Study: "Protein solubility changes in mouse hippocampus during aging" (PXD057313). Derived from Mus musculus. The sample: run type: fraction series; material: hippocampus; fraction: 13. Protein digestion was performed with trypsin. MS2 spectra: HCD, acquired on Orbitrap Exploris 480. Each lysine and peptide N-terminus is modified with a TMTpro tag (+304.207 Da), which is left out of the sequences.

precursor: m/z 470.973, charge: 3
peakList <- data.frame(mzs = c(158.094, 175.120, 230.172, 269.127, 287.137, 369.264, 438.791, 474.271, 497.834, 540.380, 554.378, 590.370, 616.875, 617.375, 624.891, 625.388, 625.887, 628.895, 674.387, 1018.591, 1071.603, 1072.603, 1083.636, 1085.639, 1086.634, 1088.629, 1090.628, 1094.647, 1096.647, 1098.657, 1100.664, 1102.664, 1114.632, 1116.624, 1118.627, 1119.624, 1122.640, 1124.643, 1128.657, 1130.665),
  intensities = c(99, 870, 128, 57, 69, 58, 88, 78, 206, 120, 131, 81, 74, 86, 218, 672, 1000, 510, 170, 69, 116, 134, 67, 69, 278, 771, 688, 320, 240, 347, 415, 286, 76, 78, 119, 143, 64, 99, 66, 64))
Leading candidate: KLSGLER
Conf.: moderate, 80%
Next best: KLSGIER, very weak, 5%; KISGLER, very weak, 5%
Leucine and isoleucine cannot be told apart here.
Peak identities (top candidate): 158.094 (y1-NH3), 175.120 (y1), 287.137 (y2-NH3), 369.264 (b1++), 474.271 (y4), 497.834 (b4++), 554.378 (b5++), 674.387 (y6)